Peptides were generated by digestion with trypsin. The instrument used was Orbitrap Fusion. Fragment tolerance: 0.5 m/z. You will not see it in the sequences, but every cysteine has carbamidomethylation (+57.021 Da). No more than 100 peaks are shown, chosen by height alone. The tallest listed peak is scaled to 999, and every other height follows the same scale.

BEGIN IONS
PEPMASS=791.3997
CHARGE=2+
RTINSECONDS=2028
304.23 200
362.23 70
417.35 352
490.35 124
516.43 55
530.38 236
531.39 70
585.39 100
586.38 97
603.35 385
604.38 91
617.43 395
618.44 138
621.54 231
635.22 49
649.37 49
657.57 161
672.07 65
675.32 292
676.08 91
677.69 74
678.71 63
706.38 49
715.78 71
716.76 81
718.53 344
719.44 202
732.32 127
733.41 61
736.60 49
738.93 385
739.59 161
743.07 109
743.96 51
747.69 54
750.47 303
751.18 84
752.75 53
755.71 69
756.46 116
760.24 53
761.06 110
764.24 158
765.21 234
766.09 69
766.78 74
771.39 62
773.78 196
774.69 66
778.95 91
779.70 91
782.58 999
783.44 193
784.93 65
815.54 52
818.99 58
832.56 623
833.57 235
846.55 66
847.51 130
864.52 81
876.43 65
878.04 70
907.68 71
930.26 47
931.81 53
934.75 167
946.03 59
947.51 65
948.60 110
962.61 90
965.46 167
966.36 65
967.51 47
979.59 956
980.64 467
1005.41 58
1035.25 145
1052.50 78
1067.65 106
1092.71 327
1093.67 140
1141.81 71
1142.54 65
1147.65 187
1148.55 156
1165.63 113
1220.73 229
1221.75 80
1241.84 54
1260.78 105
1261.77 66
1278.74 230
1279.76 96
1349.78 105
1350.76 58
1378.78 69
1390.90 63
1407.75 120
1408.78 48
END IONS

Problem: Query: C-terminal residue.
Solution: The residue is arginine (R).

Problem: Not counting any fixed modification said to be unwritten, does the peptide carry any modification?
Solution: Modifications to report: none.

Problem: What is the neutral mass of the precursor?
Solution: The value is 1580.785 Da, the product of (m/z − 1.00728) and 2.

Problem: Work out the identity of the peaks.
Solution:
- y2, 304.23
- y3, 417.35
- y4, 530.38
- y5, 617.43
- y6, 718.53
- y7, 832.56
- y8, 979.59
- y9, 1092.71
- y10, 1220.73
- y11, 1349.78
- b3, 362.23
- b5, 603.35
- b6, 750.47
- b7, 864.52
- b8, 965.46
- b9, 1052.50
- b10, 1165.63
- b11, 1278.74
- b12, 1407.75
- y7-NH3, 815.54
- b5-H2O, 585.39
- b7-H2O, 846.55
- b7-NH3, 847.51
- b8-H2O, 947.51
- b10-H2O, 1147.65
- b11-H2O, 1260.78
- b4 or y8^2, 490.35
- parent-H2O^2, 782.58
- y4 13C, 531.39
- b5 13C, 604.38
- y5 13C, 618.44
- y6 13C, 719.44
- y7 13C, 833.57
- b8 13C, 966.36
- y8 13C, 980.64
- y9 13C, 1093.67
- y10 13C, 1221.75
- b11 13C, 1279.76
- y11 13C, 1350.76
- b12 13C, 1408.78

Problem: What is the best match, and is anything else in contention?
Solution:
- TMEQLFNTSLIER - 0.99

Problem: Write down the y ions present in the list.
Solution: y2, y3, y4, y5, y6, y7, y8, y9, y10 and y11.

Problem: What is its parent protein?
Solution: HTH lysR-type domain-containing protein (B2M23_03310, A0AAC9QS31), residues 38 to 50; the same sequence is also encoded elsewhere (other genes: 2).